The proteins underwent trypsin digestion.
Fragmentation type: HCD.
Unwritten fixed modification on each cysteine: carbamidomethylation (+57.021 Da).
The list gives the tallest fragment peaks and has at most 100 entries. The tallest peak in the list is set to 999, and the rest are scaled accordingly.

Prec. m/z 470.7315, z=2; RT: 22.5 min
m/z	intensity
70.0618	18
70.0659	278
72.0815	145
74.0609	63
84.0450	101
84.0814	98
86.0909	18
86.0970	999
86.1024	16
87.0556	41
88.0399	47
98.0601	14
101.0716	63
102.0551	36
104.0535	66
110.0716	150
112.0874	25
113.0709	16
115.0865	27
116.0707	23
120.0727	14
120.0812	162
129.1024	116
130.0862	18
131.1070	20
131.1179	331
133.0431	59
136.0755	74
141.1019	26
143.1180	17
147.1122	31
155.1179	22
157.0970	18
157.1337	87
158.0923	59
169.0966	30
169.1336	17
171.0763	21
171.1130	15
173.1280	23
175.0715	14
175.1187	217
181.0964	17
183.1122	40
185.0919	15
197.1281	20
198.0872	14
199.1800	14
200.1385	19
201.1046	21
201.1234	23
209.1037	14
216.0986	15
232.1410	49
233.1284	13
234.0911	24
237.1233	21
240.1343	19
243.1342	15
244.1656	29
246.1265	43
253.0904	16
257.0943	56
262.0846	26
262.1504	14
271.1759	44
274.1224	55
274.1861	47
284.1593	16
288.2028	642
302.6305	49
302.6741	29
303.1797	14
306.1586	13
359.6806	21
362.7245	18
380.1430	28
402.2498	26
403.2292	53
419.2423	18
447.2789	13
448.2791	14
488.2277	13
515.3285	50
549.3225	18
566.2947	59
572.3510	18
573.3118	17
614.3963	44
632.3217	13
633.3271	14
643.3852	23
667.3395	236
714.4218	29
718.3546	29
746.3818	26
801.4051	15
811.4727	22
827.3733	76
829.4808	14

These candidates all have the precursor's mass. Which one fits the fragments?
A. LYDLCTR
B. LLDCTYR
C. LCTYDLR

Select C (LCTYDLR). Ion types: b and y; matched: 2 for A, 2 for B and 7 for C.

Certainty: 99%
Fragment ions: y1 175.1187 | y2 288.2028 | y3 403.2292 | y4 566.2947 | y5 667.3395 | y6 827.3733 | b2 274.1224 | y1-17 158.0923 | y2-17 271.1759 | a2 246.1265 | int. CT-28 234.0911 | int. CT 262.0846 | int. TYD 380.1430 | T immonium 74.0609 | L/I immonium 86.0970 | D immonium 88.0399 | R-17 immonium 112.0874 | C(cam) immonium 133.0431 | Y immonium 136.0755